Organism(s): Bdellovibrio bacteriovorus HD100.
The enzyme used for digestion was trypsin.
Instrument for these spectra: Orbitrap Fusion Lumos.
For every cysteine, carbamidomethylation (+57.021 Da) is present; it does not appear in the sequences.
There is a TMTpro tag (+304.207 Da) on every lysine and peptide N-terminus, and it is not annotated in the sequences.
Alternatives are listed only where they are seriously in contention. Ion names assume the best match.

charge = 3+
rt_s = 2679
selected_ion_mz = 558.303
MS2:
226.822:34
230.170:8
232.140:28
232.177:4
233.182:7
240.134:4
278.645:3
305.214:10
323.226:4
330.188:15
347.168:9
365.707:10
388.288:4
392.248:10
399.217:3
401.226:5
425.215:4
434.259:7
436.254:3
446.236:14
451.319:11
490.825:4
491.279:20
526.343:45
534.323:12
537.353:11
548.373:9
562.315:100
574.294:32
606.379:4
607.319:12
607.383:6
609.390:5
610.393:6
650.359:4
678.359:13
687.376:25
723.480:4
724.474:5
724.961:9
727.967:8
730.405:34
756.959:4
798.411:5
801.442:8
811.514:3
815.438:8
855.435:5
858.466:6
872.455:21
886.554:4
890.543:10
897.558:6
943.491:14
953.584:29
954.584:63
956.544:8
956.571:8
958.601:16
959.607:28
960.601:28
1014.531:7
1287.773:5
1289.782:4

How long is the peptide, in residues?
Residues: 14.

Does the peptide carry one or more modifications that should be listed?
Negative.

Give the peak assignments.
y2+ = 232.140, APA internal = 240.134, y5-H2O++ = 278.645, tag ion = 305.214, y3+ = 347.168, y7-H2O++ = 399.217, PAAGQ internal = 425.215, b1+ = 434.259, y4+ = 446.236, b2+ = 491.279, a3+ = 534.323, b3+ = 562.315, y5+ = 574.294, y6+ = 687.376, b5+ = 730.405, y7-NH3+ = 798.411, b6+ = 801.442, y7+ = 815.438, y8-NH3+ = 855.435, b7+ = 858.466, y8+ = 872.455, y9+ = 943.491, y10+ = 1014.531

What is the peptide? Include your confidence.
EGAPAAGQIQVDGR (prob. 99%)

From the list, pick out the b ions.
b1, b2, b3, b5, b6 and b7.

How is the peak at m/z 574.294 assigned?
The annotation at m/z 574.294 is y5+, which stands for the last 5 residues (QVDGR), charge 1+.